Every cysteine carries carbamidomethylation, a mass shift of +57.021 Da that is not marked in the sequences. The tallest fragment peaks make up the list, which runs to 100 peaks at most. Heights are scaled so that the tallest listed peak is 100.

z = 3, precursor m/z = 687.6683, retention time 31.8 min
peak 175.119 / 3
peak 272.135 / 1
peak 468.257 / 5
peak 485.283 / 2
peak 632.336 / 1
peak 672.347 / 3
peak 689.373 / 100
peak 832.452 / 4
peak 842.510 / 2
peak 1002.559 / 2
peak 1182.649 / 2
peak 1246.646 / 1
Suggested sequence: [+42.0106]-GDKQENTPM[+15.9949]GISLKEAER
Certainty: 90%
Mods: acetylation on the N-terminus and oxidation on M9
Molecular formula: C84H141N25O33S
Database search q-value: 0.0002
Protein: Uncharacterized protein (LOC112282460, A9TM36)
Protein positions: 2-19
Precursor neutral mass: 2059.983 Da
Fragment assignments:
175.119: y1
632.336: y5
832.452: y7
1002.559: y9
1182.649: y11-CH4SO
1246.646: y11

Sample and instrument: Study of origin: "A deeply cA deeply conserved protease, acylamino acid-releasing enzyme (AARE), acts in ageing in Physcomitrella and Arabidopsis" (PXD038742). Conditions of this sample: organism: Physcomitrella patens. The peptides come from proteins digested with trypsin. For these measurements the instrument was Q Exactive.